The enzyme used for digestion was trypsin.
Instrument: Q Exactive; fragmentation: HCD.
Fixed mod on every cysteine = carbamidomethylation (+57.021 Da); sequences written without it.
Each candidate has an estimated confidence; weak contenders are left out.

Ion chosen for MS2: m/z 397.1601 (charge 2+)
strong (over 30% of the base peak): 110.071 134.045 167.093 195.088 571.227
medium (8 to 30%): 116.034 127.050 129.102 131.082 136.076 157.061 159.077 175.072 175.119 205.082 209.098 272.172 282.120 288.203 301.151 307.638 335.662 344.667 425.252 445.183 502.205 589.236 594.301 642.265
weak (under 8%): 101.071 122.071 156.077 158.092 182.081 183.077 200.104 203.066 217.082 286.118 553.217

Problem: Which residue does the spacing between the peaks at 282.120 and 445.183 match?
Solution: Gap 163.063: tyrosine (Y), residue mass 163.063.

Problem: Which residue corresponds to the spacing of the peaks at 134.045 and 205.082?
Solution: It works out to 71.037, which fits alanine (A) (residue mass 71.037).

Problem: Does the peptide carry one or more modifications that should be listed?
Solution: Modifications to report: none.

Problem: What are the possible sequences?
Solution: HGSYGSAD 0.99

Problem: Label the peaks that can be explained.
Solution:
| m/z | ion |
|---|---|
| 110.071 | imm(H) |
| 116.034 | y1-H2O |
| 131.082 | internal-SA-CO |
| 134.045 | y1 |
| 136.076 | imm(Y) |
| 159.077 | internal-SA |
| 167.093 | a2 |
| 195.088 | b2 |
| 205.082 | y2 |
| 282.120 | b3 |
| 286.118 | b6-H2O^2 |
| 445.183 | b4 |
| 502.205 | b5 |
| 571.227 | b6-H2O |
| 589.236 | b6 |
| 642.265 | b7-H2O |

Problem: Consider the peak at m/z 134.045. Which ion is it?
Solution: The annotation at m/z 134.045 is y1, which stands for the last residue (D), charge 1+.

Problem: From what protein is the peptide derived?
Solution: Filaggrin (FLG, P20930), residues 3976 to 3983.

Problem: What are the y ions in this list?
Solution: y1 and y2.

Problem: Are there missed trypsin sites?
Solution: None were missed.